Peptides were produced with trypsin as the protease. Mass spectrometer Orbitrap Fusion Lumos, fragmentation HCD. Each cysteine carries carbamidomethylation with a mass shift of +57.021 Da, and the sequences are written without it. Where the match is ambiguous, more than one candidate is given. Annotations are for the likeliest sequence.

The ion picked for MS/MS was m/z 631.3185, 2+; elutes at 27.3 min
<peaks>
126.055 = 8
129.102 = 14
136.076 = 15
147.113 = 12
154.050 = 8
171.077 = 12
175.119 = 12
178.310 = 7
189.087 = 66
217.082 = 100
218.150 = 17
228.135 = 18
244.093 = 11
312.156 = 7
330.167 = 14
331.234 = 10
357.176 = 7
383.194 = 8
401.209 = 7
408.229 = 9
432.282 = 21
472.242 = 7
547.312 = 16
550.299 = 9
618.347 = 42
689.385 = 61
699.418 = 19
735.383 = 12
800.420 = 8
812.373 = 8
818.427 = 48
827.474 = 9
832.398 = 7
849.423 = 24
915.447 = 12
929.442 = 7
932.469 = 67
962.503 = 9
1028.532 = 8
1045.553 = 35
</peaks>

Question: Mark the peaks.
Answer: {"y1-H2O": 129.102, "y1": 147.113, "a2": 189.087, "b2": 217.082, "y2": 218.150, "LN internal": 228.135, "NE internal": 244.093, "b3-H2O": 312.156, "b3": 330.167, "y3": 331.234, "ELN internal": 357.176, "y4": 432.282, "y5": 547.312, "y6": 618.347, "y7": 689.385, "y8-H2O": 800.420, "y8": 818.427, "y9-NH3": 915.447, "y9": 932.469, "y10-NH3": 1028.532, "y10": 1045.553}

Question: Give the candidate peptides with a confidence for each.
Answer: {"SELNEAADTLAK": "very strong, 99%"}

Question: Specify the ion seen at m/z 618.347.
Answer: For m/z 618.347, the assignment is y6: the last 6 residues (ADTLAK), charge 1+.

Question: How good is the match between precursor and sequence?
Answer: The calculated m/z equals 631.3172; accordingly, the error equals +2.1 ppm.

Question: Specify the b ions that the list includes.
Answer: b2 and b3.